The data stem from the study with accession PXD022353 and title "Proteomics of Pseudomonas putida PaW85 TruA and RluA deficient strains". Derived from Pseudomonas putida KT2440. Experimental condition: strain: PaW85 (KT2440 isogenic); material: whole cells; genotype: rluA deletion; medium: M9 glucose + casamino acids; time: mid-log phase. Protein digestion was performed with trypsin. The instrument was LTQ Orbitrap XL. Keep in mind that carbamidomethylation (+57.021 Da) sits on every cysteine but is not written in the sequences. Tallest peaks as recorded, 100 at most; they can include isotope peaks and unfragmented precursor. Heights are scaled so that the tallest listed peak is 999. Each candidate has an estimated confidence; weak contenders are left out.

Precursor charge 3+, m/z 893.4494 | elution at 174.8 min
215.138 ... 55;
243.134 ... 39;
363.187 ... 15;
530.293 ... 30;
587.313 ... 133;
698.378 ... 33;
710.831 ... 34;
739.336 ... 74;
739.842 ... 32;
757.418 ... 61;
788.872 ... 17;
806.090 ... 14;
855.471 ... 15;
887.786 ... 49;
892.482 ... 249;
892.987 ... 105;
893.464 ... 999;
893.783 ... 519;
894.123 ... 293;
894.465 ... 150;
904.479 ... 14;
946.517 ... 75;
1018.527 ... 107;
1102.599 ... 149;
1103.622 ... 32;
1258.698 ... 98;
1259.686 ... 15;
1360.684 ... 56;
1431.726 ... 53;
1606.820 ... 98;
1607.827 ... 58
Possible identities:
* FDDNSYKVSGGLHGVGVSVVNALSEK 90%
Mods: none
Formula: C117H184N32O40
Theoretical neutral mass: 2677.3348 Da
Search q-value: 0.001
From protein: DNA gyrase subunit B (gyrB, P13364)
Position in protein: 106-131
Fragment matches: [(363.187, "y3"), (698.378, "y14^2"), (710.831, "b13^2"), (739.336, "b14^2"), (739.842, "b14^2 iso1"), (788.872, "b15^2"), (806.090, "y24^3"), (855.471, "y18^2"), (887.786, "precursor-NH3^3"), (946.517, "y9"), (1102.599, "y11"), (1258.698, "y13")]
Probably mixed in: EILANDINFGIGPAGTGK/2 at m/z 893.97, with b2 243.134, y6 530.293, y7 587.313, y9 757.418, y11 1018.527, y14 1360.684, y15 1431.726